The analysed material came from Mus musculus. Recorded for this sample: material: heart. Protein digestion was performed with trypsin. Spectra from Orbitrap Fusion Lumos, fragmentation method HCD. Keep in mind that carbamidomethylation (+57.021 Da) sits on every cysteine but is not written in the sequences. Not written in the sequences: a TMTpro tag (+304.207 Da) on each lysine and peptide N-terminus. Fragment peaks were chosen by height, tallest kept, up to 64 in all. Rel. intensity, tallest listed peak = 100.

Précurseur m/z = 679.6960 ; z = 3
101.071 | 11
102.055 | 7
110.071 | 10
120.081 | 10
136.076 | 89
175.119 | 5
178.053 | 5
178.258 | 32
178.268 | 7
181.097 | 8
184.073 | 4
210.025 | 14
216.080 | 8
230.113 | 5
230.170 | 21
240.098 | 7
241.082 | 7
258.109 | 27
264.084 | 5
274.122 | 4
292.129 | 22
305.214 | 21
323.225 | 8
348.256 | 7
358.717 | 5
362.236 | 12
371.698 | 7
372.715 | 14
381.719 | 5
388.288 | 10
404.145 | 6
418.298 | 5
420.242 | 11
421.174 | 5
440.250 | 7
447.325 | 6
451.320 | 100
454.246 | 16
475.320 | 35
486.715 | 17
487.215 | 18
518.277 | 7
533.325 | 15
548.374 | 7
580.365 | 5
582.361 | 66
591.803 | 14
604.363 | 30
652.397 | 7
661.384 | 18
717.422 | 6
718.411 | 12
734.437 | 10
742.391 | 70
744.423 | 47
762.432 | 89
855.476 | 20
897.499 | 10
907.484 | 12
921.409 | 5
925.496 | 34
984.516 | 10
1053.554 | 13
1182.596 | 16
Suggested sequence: GIEGTYQELCMK (prob. 99%)
Modifications: only the fixed ones | Molecular formula: C76[13C]14H147N17[15N]4O27S2 | Matched intensity: 70% | Backbone bonds with an ion: 11 of 11 | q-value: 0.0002 | Precursor neutral mass: 2036.066 Da | Stretches of unproven order: none
Fragment ions: 101.07 imm. Q; 102.06 imm. E; 136.08 imm. Y; 230.11 int(QE-CO); 240.10 int(QE-H2O); 258.11 int(QE); 274.12 int(LC); 292.13 int(YQ); 305.21 cleaved tag; 362.24 b1; 371.70 y3 2+; 421.17 int(YQE); 447.33 a2; 451.32 y1; 475.32 b2; 582.36 y2; 604.36 b3; 661.38 b4; 734.44 a5; 742.39 y3; 744.42 b5-H2O; 762.43 b5; 855.48 y4; 897.50 a6; 907.48 b6-H2O; 925.50 b6; 984.52 y5; 1053.55 b7; 1182.60 b8